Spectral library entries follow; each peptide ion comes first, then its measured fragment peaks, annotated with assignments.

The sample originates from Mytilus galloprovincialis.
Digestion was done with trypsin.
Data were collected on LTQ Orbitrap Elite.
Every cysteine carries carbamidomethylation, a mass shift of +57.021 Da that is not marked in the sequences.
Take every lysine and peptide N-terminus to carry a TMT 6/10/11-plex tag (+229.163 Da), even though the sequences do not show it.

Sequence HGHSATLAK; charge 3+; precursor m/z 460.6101
110.07 60 immonium H
198.13 19
230.17 38 intact tag
251.25 55
255.26 75
257.26 90
259.27 100
367.23 23 b1
376.28 31 y1
382.41 18
404.81 18
424.25 42 b2
447.31 69 y2
493.37 19
551.79 20
560.40 41 y3
561.31 35 b3
589.67 20
635.29 20
661.45 49 y4
672.82 20
675.51 19
721.53 21
853.86 26
864.73 22
874.57 22
889.30 23
951.28 23
961.79 29
962.69 23
999.23 21
1085.21 23
1152.88 25
1208.12 27
1279.21 28
1337.57 26
1353.53 26
1355.45 29
1391.51 28
1392.78 23
ID confidence: 0.99

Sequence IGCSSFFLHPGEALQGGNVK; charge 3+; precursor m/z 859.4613
110.07 43 immonium H
120.08 21 immonium F
230.17 24 intact tag
248.18 7
253.24 27
255.26 23
257.26 40
259.27 29
284.13 7 internal PGE
355.16 12 internal PGEA
376.28 9 y1
475.35 9 y2
632.34 6
703.43 28 y5
734.37 15 b5
814.47 14 y6-NH3
831.49 21 y6
853.44 13 a6
881.44 54 b6
1000.51 37 a7
1015.61 13 y8
1028.51 100 b7
1098.95 11
1113.60 10 a8
1133.13 7
1141.60 39 b8
1157.82 7
1201.67 10 y10
1298.73 38 y11
1342.27 8
1430.54 7
1454.79 8
1511.63 9
1533.03 7
1539.14 8
1563.43 7
1566.34 8
1583.26 7
1625.83 8
1870.96 8
ID confidence: 0.99

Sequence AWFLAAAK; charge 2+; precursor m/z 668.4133
110.07 5
120.08 5 immonium F
159.09 8 immonium W
188.16 7
230.17 73 intact tag
248.18 5
251.25 100
253.24 73
253.25 7
255.25 6
257.25 72
259.26 5
259.27 92
273.21 14 a1
301.21 29 b1
365.24 9
376.27 21 y1
393.23 13
447.31 20 y2
459.29 9 a2
487.29 21 b2
518.35 10 y3
540.30 12
578.35 6
589.39 18 y4
606.36 9 a3
611.34 12
634.35 27 b3
702.47 15 y5
725.42 9
747.44 19 b4
758.41 15
818.48 18 b5
849.54 13 y6
889.44 6
889.51 7 b6
1035.61 9 y7
1178.68 11
1180.68 5
1181.61 6
ID confidence: 0.99

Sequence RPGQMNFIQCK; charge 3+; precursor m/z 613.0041
110.07 16
120.08 23 immonium F
136.08 7
175.12 9
230.17 34 intact tag
248.18 13
253.24 50
255.26 63
259.27 100
260.14 7 y2-NH3++
300.95 7
327.26 7
374.03 6
376.28 19 y1
386.27 10 b1
516.34 7
523.32 10 b3-NH3
536.31 49 y2
647.34 19 y3-NH3
651.38 17 b4-NH3
664.37 50 y3
709.07 7
773.92 8
777.45 11 y4
889.90 7
896.46 18 b6-NH3
913.49 22 b6
924.51 7 y5
1025.35 7
1032.56 46 a7
1060.55 9 b7
1072.06 9
1145.64 27
1175.52 8
1257.69 9
1263.63 9
1301.69 12 b9
1344.61 8
1424.13 9
1648.71 10
ID confidence: 0.99